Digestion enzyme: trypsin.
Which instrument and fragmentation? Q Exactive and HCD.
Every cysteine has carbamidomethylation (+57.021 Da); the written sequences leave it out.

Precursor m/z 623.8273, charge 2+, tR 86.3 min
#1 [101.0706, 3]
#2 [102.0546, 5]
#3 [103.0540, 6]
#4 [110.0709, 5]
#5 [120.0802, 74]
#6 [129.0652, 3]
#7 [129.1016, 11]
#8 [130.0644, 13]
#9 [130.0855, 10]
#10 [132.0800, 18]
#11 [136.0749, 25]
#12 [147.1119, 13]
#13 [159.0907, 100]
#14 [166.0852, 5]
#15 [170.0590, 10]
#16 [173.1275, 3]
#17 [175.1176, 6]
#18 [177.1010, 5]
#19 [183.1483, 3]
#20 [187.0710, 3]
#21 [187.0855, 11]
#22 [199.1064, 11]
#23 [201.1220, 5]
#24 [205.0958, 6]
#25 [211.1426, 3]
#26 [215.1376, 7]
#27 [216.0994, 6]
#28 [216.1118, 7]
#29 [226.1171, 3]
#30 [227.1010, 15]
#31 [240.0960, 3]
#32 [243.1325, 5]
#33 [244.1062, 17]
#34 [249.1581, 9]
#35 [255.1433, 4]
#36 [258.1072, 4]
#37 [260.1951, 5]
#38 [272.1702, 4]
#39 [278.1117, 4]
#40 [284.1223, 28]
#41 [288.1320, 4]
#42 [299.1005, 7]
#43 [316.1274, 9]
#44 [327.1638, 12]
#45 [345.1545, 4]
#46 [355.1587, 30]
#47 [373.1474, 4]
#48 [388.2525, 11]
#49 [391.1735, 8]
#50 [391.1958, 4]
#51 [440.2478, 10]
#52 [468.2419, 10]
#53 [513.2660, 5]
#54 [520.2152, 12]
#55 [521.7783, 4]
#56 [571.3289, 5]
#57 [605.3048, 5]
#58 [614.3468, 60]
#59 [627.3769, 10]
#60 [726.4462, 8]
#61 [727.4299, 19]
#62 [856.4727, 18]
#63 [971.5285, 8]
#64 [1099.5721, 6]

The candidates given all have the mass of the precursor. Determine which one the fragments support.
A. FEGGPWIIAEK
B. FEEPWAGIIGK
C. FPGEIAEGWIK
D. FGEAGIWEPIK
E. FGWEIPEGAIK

E = FGWEIPEGAIK.

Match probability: 99%
Peak identities: [(101.0706, "internal GA-CO"), (102.0546, "immonium E"), (120.0802, "immonium F"), (129.0652, "internal GA"), (129.1016, "y_1-H2O"), (130.0855, "y_1-NH3"), (147.1119, "y_1"), (159.0907, "immonium W"), (177.1010, "a_2"), (183.1483, "internal IP-CO"), (187.0710, "internal EG"), (187.0855, "b_2-H2O"), (199.1064, "internal PE-CO"), (205.0958, "b_2"), (211.1426, "internal IP"), (215.1376, "internal EI-CO"), (216.1118, "internal GW-CO"), (227.1010, "internal PE"), (240.0960, "internal EGA-H2O"), (243.1325, "internal EI"), (244.1062, "internal GW"), (258.1072, "internal EGA"), (260.1951, "y_2"), (284.1223, "internal PEG"), (288.1320, "internal WE-CO"), (316.1274, "internal WE"), (355.1587, "internal PEGA"), (373.1474, "internal GWE"), (388.2525, "y_4"), (391.1735, "b_3"), (468.2419, "internal PEGAI"), (513.2660, "y_9-NH3++"), (520.2152, "b_4"), (521.7783, "y_9++"), (614.3468, "y_6"), (727.4299, "y_7"), (856.4727, "y_8"), (1099.5721, "y_10")]
Likely co-fragmented peptide: IYNMVIEIPR (2+), giving y_1 175.1176, y_2 272.1702, b_3 391.1958, y_5 627.3769, y_6 726.4462, y_8 971.5285